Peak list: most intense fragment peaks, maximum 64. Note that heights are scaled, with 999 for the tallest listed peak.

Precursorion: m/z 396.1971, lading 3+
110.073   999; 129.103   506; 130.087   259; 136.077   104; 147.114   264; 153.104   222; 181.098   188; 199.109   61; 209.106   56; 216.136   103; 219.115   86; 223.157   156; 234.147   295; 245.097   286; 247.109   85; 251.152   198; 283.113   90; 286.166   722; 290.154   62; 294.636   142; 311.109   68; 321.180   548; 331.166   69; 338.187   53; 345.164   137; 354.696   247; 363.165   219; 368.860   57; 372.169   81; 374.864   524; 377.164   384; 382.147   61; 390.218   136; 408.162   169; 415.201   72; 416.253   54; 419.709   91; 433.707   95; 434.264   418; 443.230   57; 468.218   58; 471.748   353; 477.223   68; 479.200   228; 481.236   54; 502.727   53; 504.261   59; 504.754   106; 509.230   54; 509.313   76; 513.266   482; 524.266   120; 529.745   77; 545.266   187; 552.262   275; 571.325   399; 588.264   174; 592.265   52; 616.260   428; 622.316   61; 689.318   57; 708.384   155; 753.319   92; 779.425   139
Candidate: PM[Oxidation]YAHHISSK - 0.99
Precursor error: +7.9 ppm; Intensity explained: 84%; Bond coverage: 9 of 9; Protein: THO complex subunit 2 (THOC2, Q8NI27); Protein positions: 820-829; Taxon: Homo sapiens; Measured neutral mass: 1185.569 Da
Interpreted peaks: 110.073 (imm H), 129.103 (y1-H2O), 130.087 (y1-NH3), 136.077 (imm Y), 147.114 (y1), 181.098 (b2-CH4SO), 209.106 (int(AH)), 216.136 (y2-H2O), 223.157 (int(HI-CO)), 234.147 (y2), 245.097 (b2), 251.152 (int(HI)), 283.113 (int(M[Oxidation]Y-CO)), 286.166 (y5++), 311.109 (int(M[Oxidation]Y)), 321.180 (y3), 338.187 (int(HIS)), 354.696 (y6++), 372.169 (int(YAH)), 374.864 (prec-CH4SO+++), 377.164 (b6++), 382.147 (int(M[Oxidation]YA)), 390.218 (y7++), 408.162 (b3), 415.201 (b4-CH4SO), 416.253 (y4-H2O), 433.707 (b7++), 434.264 (y4), 468.218 (b8-H2O++), 471.748 (y8++), 477.223 (b8++), 479.200 (b4), 509.230 (int(YAHH)), 513.266 (y9-CH4SO++), 545.266 (y9++), 552.262 (b5-CH4SO), 571.325 (y5), 588.264 (a5), 616.260 (b5), 689.318 (b6-CH4SO), 708.384 (y6), 753.319 (b6), 779.425 (y7)

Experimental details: In terms of species, the sample is from Homo sapiens. Protease used: trypsin. Precursors were fragmented using HCD.